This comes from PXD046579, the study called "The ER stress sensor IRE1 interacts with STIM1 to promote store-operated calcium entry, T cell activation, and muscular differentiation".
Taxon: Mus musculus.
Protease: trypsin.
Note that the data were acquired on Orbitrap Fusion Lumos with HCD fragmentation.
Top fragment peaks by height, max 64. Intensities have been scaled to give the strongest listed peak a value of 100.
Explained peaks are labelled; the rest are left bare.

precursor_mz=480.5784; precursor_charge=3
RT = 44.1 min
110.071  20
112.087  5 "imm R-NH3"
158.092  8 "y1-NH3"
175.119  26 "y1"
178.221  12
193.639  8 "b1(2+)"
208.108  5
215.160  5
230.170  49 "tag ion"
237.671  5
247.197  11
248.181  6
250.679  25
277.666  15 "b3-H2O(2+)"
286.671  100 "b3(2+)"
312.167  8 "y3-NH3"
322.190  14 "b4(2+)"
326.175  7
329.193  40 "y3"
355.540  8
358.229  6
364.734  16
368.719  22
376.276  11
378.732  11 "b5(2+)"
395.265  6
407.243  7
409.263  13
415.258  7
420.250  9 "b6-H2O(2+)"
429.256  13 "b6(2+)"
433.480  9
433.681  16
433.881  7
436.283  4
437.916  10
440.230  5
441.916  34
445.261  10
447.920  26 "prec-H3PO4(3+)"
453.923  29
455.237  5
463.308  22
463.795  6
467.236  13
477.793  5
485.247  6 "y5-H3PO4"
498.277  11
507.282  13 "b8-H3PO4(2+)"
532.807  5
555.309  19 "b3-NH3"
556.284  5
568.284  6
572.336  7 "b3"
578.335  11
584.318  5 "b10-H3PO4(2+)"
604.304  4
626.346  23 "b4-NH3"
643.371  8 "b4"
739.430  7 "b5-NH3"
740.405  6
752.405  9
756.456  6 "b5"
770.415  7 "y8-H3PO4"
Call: [+229.1629]-RADALTSS[+79.9663]PGR
Est. probability: 85%
Alternative assignments: [+229.1629]-RADALTS[+79.9663]SPGR, probability 10%
Mass error: +0.1 ppm
Matched intensity: 50%
Bonds covered: 7 of 10
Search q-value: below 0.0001
Protein's organism: Mus musculus
Neutral mass: 1438.713 Da